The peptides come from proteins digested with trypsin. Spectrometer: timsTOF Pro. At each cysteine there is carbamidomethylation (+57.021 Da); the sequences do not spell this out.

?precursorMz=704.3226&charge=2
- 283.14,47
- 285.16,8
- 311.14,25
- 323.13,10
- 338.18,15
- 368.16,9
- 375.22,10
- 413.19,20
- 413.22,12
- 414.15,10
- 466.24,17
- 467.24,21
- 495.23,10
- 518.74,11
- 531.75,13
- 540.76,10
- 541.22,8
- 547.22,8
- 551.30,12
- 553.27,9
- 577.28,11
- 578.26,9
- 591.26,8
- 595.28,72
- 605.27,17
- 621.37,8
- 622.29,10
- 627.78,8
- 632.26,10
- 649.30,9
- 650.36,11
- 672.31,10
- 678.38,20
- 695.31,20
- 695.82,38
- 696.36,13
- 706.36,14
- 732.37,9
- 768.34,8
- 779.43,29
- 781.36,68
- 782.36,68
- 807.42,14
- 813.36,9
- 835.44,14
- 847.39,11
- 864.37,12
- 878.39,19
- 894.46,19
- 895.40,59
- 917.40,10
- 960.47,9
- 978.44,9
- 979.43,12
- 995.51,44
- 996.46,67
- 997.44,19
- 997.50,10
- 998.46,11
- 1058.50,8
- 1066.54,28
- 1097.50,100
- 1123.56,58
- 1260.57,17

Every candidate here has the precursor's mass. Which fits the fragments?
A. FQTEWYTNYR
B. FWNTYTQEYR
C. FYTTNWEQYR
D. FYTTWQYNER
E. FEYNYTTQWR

Choice C (FYTTNWEQYR).

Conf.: very strong, 99%
What each peak is:
mz,ion
338.18,y2
466.24,y3
595.28,y4
781.36,y5
895.40,y6
996.46,y7
1097.50,y8
1260.57,y9
311.14,b2
813.36,b6
577.28,y4-H2O
578.26,y4-NH3
878.39,y6-NH3
978.44,y7-H2O
979.43,y7-NH3
495.23,b4-H2O
283.14,a2
695.31,prec-H2O 2+
695.82,prec-NH3 2+
782.36,y5 iso1